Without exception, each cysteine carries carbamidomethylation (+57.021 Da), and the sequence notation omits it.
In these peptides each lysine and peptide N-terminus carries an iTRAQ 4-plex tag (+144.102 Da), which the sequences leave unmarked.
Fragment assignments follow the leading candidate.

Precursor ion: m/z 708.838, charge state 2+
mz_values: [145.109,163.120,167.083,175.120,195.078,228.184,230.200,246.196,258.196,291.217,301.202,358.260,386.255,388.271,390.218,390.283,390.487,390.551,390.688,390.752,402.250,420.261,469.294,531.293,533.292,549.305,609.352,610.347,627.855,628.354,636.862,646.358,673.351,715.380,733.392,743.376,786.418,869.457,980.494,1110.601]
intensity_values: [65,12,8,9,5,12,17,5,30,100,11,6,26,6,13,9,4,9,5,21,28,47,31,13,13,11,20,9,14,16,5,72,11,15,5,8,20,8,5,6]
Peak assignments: 145.11 whole tag | 230.20 a1 | 258.20 b1 | 291.22 y1 | 358.26 a2 | 386.26 b2 | 402.25 y2-H2O | 420.26 y2 | 469.29 b3-CH4SO | 531.29 y3-H2O | 533.29 b3 | 549.31 y3 | 628.35 y4-H2O | 646.36 y4 | 673.35 b5-H3PO4 | 715.38 y5-H3PO4 | 786.42 y6-H3PO4
Sequences that fit:
* LQM(ox)AS(ph)PEEK	very high, 99%
Mods: oxidation on M3 and phosphorylation on S5
Chemical formula: C51[13C]6H98N13[15N]2O22PS
Bonds covered: 7 of 8
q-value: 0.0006
Species: Homo sapiens
Observed mass: 1415.661 Da
Order taken from the database: A4-S5

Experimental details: Species: Homo sapiens. Sample conditions: strain: HCT116; material: cells; extract: IMAC phosphopeptide enrichment; itraq mix: metastatic clone (116, 117) and non-metastatic parent clone (114, 115). Digestion protease: trypsin. Spectra were acquired on LTQ Orbitrap Velos.